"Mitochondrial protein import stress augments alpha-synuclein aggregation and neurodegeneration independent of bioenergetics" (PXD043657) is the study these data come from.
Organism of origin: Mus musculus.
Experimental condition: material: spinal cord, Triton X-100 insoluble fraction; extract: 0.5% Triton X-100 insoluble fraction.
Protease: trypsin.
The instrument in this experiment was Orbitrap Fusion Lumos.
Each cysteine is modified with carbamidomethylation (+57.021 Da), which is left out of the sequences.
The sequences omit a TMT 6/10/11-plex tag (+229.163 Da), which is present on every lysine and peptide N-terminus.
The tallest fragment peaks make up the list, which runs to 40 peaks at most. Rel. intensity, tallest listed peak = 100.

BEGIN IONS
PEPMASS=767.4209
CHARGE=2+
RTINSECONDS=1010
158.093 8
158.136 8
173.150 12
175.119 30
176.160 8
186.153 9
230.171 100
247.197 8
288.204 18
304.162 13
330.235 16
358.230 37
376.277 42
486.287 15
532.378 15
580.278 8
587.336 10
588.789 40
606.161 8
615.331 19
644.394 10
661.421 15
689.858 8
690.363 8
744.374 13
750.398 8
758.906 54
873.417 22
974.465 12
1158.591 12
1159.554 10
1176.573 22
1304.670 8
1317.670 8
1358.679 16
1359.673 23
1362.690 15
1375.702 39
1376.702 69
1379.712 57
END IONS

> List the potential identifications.
QQEEEERK
Certainty: very strong

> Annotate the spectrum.
230.171 (cleaved tag) | 758.906 (precursor-NH3++) | 376.277 (y1) | 358.230 (b1) | 873.417 (b5) | 615.331 (b3) | 330.235 (a1) | 661.421 (y3) | 532.378 (y2) | 486.287 (b2) | 744.374 (b4) | 1158.591 (y7-H2O) | 587.336 (a3) | 644.394 (y3-NH3)